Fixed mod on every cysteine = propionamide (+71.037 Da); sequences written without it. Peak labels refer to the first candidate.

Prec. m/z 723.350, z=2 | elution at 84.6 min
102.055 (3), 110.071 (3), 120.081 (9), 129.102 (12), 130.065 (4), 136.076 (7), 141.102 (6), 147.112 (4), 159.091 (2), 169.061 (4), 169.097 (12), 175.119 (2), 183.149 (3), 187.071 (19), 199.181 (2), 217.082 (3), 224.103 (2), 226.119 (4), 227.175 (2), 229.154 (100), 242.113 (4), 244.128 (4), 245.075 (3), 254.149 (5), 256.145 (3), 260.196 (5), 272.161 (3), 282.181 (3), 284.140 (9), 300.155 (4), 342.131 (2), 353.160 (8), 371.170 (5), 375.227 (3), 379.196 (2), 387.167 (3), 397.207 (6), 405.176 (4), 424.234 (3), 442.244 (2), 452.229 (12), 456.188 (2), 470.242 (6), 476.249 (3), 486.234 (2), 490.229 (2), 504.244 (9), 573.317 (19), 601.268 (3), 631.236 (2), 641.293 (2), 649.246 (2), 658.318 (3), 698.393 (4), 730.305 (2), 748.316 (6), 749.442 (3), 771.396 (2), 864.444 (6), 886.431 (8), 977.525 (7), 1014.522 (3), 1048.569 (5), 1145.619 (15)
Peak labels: 229.154 [y2]; 504.244 [internal-PGSYV]; 353.160 [internal-PWS-H2O]; 136.076 [imm Y]; 748.316 [b7]; 470.242 [internal-VPWS]; 371.170 [internal-PWS]; 405.176 [internal-PGSY]; 242.113 [internal-PGS]; 698.393 [y6]; 245.075 [b2]; 217.082 [a2]; 102.055 [imm E]; 649.246 [b6]; 730.305 [b7-H2O]; 631.236 [b6-H2O]; 224.103 [internal-PGS-H2O]; 342.131 [b3]; 159.091 [imm W]
Ranked matches:
* DEPGSYVPWSVPI (confidence 90%)
Modifications: none
Calculated monoisotopic mass: 1444.6874 Da
Share of listed intensity explained: 42%
Backbone bonds with an ion: 5 of 12
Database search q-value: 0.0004

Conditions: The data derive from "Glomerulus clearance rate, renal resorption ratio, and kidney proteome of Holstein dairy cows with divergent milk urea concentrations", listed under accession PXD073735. This sample is of Bos taurus origin. Conditions of this sample: strain: German Holstein; material: kidney cortex and medulla; medium: total mixed ration, 15% crude protein. The digestion used trypsin. Measured on Q Exactive HF.